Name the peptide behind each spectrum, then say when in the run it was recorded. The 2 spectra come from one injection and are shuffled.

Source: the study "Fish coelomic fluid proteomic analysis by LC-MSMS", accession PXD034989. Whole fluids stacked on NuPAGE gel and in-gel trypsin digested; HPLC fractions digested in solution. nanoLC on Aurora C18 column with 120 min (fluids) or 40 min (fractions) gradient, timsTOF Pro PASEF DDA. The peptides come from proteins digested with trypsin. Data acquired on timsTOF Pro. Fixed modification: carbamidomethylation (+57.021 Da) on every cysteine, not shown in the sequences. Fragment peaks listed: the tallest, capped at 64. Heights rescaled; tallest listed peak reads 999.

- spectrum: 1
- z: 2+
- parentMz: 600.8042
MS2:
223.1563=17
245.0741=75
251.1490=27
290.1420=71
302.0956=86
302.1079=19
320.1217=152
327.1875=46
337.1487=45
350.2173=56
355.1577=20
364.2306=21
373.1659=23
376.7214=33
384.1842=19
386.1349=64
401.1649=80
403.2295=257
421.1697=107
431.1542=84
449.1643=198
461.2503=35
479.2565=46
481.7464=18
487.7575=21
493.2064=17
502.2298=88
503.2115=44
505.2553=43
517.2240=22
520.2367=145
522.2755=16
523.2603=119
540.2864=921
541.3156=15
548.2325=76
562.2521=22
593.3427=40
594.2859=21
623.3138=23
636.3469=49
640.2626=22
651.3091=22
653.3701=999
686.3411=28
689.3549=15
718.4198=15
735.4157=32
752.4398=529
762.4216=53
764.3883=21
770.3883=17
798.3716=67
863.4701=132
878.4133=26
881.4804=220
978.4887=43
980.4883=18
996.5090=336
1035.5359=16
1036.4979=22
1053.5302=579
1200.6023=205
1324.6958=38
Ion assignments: 290.1420 -> y2 | 403.2295 -> y3 | 540.2864 -> y4 | 653.3701 -> y5 | 327.1875 -> y5²⁺ | 752.4398 -> y6 | 376.7214 -> y6²⁺ | 881.4804 -> y7 | 996.5090 -> y8 | 1053.5302 -> y9 | 320.1217 -> b3 | 449.1643 -> b4 | 548.2325 -> b5 | 798.3716 -> b7 | 522.2755 -> y4-H2O | 523.2603 -> y4-NH3 | 636.3469 -> y5-NH3 | 735.4157 -> y6-NH3 | 863.4701 -> y7-H2O | 978.4887 -> y8-H2O | 1036.4979 -> y9-NH3 | 302.1079 -> b3-H2O | 431.1542 -> b4-H2O | 421.1697 -> a4 | 520.2367 -> a5 | 1200.6023 -> precursor | 223.1563 -> int(IH-CO) | 245.0741 -> int(DE) | 251.1490 -> int(IH) | 302.0956 -> int(GDE) | 350.2173 -> int(VIH) | 364.2306 -> int(IHI) | 401.1649 -> int(GDEV) | 479.2565 -> int(EVIH)
Match: FGDEVIHIDR (confidence 99%)
Retention time: 41.9 min

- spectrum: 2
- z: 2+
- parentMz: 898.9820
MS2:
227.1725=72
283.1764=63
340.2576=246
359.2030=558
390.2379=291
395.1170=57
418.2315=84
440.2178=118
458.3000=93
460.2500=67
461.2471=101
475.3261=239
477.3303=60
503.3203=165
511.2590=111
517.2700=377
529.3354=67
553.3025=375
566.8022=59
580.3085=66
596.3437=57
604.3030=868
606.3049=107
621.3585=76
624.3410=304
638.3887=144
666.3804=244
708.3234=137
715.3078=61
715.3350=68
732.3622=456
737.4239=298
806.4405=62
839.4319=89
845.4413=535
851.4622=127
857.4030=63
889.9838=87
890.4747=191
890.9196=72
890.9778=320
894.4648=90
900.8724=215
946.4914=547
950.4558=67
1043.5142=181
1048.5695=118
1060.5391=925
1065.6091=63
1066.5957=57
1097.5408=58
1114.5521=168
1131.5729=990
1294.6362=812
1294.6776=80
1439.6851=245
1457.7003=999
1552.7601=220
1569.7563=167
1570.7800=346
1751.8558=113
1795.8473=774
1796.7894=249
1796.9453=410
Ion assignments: 359.2030 -> y3 | 460.2500 -> y4 | 517.2700 -> y5 | 604.3030 -> y6 | 732.3622 -> y7 | 845.4413 -> y8 | 946.4914 -> y9 | 1060.5391 -> y10 | 1131.5729 -> y11 | 1294.6362 -> y12 | 1457.7003 -> y13 | 1570.7800 -> y14 | 227.1725 -> b2 | 340.2576 -> b3 | 503.3203 -> b4 | 666.3804 -> b5 | 737.4239 -> b6 | 851.4622 -> b7 | 715.3350 -> y7-NH3 | 1043.5142 -> y10-NH3 | 1114.5521 -> y11-NH3 | 1439.6851 -> y13-H2O | 1552.7601 -> y14-H2O | 1048.5695 -> b9-NH3 | 475.3261 -> a4 | 638.3887 -> a5 | 889.9838 -> precursor-H2O²⁺ | 890.4747 -> precursor-NH3²⁺ | 1796.9453 -> precursor | 390.2379 -> int(LIY) | 440.2178 -> int(IYY) | 553.3025 -> int(LIYY) | 890.9778 -> precursor-NH3²⁺ isotope
Match: LLIYYANTLQSGTPSR (confidence 99%)
Retention time: 65.4 min